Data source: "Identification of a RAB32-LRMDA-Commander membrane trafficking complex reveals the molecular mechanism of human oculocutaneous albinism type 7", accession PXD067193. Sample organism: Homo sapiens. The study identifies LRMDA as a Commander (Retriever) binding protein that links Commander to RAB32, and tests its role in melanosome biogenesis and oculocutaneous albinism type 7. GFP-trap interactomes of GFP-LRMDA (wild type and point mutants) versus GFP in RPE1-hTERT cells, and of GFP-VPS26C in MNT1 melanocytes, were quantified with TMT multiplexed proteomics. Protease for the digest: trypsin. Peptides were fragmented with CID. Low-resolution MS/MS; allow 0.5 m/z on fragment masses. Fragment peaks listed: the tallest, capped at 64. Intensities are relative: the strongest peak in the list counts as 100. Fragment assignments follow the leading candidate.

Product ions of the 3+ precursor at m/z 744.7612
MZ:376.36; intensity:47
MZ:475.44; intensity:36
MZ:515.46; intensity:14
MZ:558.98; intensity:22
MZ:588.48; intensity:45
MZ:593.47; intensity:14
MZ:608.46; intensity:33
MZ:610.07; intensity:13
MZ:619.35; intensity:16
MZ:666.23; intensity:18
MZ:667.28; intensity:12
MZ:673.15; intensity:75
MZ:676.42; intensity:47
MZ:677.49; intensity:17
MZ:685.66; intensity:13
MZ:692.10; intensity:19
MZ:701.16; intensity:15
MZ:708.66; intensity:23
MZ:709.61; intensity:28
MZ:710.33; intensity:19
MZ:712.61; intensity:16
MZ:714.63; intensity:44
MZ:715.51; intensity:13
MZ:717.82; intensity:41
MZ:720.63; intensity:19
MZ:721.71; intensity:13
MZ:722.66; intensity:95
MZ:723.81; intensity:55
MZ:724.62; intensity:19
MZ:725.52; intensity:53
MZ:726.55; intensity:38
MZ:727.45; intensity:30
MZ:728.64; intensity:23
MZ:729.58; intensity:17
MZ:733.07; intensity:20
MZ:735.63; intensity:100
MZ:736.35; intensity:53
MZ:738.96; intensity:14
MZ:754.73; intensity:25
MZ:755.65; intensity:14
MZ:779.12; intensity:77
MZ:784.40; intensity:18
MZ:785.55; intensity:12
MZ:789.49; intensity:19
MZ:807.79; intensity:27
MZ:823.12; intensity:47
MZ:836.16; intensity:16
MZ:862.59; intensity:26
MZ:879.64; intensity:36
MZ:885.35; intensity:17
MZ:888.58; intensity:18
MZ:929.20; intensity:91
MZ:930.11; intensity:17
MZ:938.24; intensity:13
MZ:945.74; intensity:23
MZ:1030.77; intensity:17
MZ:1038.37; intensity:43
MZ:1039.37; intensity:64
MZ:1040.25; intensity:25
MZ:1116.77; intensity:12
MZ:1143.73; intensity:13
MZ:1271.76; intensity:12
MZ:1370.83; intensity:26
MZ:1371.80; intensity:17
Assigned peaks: y_1 = 376.36; y_2 = 475.44; b_3 = 515.46; y_3 = 588.48; y_8²⁺ = 610.07; y_4 = 725.52; parent-H2O³⁺ = 738.96; b_12²⁺ = 754.73; b_6 = 784.40; b_13²⁺ = 823.12; y_5 = 862.59; b_14²⁺ = 879.64; b_15²⁺ = 929.20; b_9 = 1143.73; b_10 = 1271.76; b_11 = 1370.83; b_11+i = 1371.80
Leading candidate: [+229.1629]-EGVIGVTEEQVHHIVK[+229.1629] (confidence 99%)
Elemental formula: C94[13C]8H168N24[15N]2O29; Monoisotopic mass: 2231.2680 Da; Share of listed intensity explained: 28%; Bonds covered: 10 of 15; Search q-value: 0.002; Protein match: SUN domain-containing protein 2 (SUN2, Q9UH99); Location: 518-533; Order not shown by the fragments: E1-V3, I4-V6, T7-E8